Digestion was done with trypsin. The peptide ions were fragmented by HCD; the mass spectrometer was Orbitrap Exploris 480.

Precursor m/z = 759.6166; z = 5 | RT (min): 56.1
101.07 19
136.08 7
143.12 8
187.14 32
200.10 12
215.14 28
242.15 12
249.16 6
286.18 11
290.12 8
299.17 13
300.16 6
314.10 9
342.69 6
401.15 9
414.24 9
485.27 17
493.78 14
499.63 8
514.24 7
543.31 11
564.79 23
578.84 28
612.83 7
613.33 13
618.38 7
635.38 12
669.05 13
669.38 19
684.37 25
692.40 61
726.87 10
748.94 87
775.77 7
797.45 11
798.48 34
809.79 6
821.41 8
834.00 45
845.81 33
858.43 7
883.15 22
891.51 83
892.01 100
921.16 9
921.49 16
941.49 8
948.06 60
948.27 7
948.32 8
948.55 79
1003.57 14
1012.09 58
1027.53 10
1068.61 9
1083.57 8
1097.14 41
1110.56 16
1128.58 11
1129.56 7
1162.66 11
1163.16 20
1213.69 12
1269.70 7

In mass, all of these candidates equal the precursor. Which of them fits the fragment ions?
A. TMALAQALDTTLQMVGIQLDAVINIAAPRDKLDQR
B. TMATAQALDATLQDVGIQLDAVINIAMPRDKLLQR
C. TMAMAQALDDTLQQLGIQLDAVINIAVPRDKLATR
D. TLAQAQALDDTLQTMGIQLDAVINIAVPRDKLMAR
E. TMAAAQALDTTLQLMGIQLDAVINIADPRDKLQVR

Best fit: D
Number of matched b and y ions: 0 for A, 2 for B, 0 for C, 23 for D and 0 for E.

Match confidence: 99%
What each peak is:
y5: 618.38
y8^2 +PRD: 493.78
y9^2 +V: 543.31
y10^2 +A: 578.84
y11^2 +I: 635.38
y12^2 +N: 692.40
y13^2 +I: 748.94
y13^3: 499.63
y14^2 +V: 798.48
y15^2 +A: 834.00
y16^2 +D: 891.51
y17^2 +L: 948.06
y18^2 +Q: 1012.09
y19^2 +I: 1068.61
y20^2 +G: 1097.14
y21^2 +M: 1162.66
b2 +TL: 215.14
b3 +A: 286.18
b4 +Q: 414.24
b5 +A: 485.27
b6 +Q: 613.33
b7 +A: 684.37
b8 +L: 797.45
y18-17^2: 1003.57
b11-18: 1110.56
a2: 187.14
int AQ: 200.10
int LQ: 242.15
int TMG: 290.12
int GIQ: 299.17
int ALD: 300.16
immonium Q: 101.07
y16^2+i: 892.01
y17^2+i: 948.55
y21^2+i: 1163.16